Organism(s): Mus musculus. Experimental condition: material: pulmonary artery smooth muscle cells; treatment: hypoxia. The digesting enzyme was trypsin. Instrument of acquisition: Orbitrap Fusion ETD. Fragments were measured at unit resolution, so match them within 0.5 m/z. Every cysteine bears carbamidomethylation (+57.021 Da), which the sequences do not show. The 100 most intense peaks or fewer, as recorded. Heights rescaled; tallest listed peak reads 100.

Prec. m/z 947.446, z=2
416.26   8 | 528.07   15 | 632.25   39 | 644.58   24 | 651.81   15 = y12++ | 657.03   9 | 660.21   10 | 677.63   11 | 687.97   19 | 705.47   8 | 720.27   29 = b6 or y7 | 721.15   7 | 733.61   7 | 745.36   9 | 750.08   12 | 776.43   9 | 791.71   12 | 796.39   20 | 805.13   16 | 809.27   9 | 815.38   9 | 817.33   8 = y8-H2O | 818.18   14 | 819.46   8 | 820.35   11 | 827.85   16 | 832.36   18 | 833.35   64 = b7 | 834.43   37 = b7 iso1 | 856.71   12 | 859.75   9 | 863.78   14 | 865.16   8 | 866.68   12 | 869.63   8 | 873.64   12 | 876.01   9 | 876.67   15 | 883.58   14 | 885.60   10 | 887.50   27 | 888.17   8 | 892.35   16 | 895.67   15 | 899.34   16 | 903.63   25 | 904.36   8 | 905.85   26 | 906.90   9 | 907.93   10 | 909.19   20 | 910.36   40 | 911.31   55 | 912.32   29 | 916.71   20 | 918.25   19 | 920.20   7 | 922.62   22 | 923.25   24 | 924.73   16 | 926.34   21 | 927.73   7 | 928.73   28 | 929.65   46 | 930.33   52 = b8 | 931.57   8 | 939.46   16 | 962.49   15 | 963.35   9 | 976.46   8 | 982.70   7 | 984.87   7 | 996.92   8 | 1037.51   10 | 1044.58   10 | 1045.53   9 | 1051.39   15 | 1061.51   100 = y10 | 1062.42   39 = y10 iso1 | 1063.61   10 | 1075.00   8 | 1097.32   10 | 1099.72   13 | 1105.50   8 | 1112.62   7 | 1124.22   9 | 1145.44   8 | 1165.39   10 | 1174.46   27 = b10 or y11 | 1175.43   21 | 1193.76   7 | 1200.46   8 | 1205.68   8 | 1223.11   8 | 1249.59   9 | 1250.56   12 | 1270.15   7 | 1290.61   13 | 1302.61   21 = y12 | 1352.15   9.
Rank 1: SCSQEKIPEDGSLNTTK
Confidence: very likely
Chemical formula: C76H128N22O32S
Theoretical neutral mass: 1892.8786 Da
Share of listed intensity explained: 24%
From protein: TGF-beta receptor type-2 (Tgfbr2, Q62312)
Species: Mus musculus
Order not shown by the fragments: S1-E5, K6-I7, E9-K17